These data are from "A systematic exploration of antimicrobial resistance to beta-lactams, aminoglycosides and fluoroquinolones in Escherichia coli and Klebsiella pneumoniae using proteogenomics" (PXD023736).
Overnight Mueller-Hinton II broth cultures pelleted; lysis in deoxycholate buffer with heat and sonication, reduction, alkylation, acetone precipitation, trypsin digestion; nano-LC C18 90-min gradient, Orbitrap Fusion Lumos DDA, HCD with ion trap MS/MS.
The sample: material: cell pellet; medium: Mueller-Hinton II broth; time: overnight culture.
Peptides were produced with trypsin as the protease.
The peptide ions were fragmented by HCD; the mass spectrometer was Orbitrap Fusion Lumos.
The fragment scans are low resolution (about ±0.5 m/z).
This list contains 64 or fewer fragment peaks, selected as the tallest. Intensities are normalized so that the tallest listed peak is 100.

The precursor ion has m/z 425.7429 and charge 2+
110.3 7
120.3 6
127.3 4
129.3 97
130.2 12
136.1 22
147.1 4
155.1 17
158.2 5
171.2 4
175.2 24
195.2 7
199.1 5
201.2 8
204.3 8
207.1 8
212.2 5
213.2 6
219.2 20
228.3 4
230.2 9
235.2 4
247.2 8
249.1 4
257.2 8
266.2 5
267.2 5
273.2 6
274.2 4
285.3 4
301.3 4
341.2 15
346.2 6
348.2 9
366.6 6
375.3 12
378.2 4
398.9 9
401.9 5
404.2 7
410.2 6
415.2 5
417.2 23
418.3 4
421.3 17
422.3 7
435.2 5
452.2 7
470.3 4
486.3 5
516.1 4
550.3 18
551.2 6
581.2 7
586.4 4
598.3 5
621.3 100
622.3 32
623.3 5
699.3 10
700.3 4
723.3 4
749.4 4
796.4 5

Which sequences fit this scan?
TKAEFVR
Conf.: near certain

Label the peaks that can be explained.
mz,ion
175.2,y_1
212.2,b_2-H2O
213.2,b_2-NH3
230.2,b_2
257.2,y_2-NH3
273.2,a_3
274.2,y_2
301.3,b_3
375.3,y_6²⁺
404.2,y_3-NH3
421.3,y_3
550.3,y_4
551.2,y_4 13C
621.3,y_5
622.3,y_5 13C
749.4,y_6

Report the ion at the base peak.
m/z 621.3 represents y_5, namely the last 5 residues (AEFVR), charge 1+.

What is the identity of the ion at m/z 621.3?
m/z 621.3 is y_5: the last 5 residues (AEFVR), charge 1+.

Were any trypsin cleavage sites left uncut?
After K2; 1 in total.